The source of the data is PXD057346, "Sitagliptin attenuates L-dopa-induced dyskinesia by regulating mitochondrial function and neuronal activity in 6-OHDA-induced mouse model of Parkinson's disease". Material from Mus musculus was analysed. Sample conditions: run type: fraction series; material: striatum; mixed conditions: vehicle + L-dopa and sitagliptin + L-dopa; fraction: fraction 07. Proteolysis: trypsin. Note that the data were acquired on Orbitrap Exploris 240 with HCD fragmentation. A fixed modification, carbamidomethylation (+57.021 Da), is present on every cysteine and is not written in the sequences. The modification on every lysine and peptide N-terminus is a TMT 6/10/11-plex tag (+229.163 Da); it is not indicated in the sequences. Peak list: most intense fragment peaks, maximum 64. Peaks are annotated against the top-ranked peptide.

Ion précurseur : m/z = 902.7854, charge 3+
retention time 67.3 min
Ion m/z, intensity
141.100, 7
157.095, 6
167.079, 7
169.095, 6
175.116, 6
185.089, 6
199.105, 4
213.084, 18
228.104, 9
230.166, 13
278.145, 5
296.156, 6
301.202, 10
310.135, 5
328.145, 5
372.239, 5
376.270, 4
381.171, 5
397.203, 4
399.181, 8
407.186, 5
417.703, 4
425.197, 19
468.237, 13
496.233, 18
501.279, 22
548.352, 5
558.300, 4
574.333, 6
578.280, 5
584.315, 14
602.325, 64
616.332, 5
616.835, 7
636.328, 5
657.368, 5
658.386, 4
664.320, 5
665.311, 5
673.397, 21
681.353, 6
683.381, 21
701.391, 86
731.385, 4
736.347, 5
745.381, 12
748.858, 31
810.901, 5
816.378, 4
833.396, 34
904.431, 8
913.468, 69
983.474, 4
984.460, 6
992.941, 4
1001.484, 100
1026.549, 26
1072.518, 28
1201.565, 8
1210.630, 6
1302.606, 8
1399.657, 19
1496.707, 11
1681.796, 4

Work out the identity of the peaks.
175.116 (y(1)); 578.280 (y(5)); 665.311 (y(6)); 736.347 (y(7)); 833.396 (y(8)); 904.431 (y(9)); 1001.484 (y(10)); 1072.518 (y(11)); 1201.565 (y(12)); 1302.606 (y(13)); 1399.657 (y(14)); 1496.707 (y(15)); 748.858 (y(15)++); 301.202 (b(1)); 372.239 (b(2)); 501.279 (b(3)); 602.325 (b(4)); 701.391 (b(5)); 913.468 (b(7)); 1026.549 (b(8)); 1210.630 (b(10)); 816.378 (y(8)-NH3); 983.474 (y(10)-H2O); 984.460 (y(10)-NH3); 584.315 (b(4)-H2O); 683.381 (b(5)-H2O); 574.333 (a(4)); 673.397 (a(5)); 141.100 (internal AP-CO); 157.095 (internal PS-CO); 167.079 (internal PS-H2O); 169.095 (internal AP); 185.089 (internal PS); 199.105 (internal PT); 213.084 (internal PD); 278.145 (internal PPT-H2O); 296.156 (internal PPT); 310.135 (internal PTE-H2O); 328.145 (internal PTE); 399.181 (internal PTEA); 425.197 (internal PPTE); 496.233 (internal PPTEA); 230.166 (intact tag)

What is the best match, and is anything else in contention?
AAETVPDLPSPPTEAPAPASNTSTR
Confidence in the match: firm, 99%